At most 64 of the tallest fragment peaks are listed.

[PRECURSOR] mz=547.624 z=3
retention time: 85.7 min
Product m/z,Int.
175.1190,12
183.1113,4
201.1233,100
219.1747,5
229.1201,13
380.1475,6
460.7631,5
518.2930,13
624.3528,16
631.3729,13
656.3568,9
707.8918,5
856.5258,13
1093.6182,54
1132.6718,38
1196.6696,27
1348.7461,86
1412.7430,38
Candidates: {"DLTDYLM[Oxidation]K[Methyl]ILTER": 0.90}
Modified residues: oxidation on M7 and methylation on K8
Monoisotopic mass: 1639.8491 Da
Share of listed intensity explained: 85%
Bond coverage: 7 of 12
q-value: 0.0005
Measured neutral mass: 1639.850 Da
Fragment matches: y1+ = 175.1190 | a2+ = 201.1233 | b2+ = 229.1201 | internal-TDY = 380.1475 | y7++ = 460.7631 | y4+ = 518.2930 | y10-CH4SO++ = 624.3528 | y5+ = 631.3729 | y10++ = 656.3568 | y7-CH4SO+ = 856.5258 | y9-CH4SO+ = 1132.6718 | y9+ = 1196.6696 | y11-CH4SO+ = 1348.7461 | y11+ = 1412.7430

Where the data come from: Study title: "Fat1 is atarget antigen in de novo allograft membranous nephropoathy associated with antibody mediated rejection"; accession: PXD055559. Source organism: Homo sapiens. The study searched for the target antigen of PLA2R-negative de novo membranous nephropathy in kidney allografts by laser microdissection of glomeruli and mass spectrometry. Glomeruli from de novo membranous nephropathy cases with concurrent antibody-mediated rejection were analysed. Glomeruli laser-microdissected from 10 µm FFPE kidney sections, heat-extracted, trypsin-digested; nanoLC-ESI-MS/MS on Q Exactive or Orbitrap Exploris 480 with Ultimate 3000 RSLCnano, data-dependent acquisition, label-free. Conditions of this sample: material: kidney allograft glomeruli (laser-microdissected, FFPE). Proteolysis was carried out with trypsin.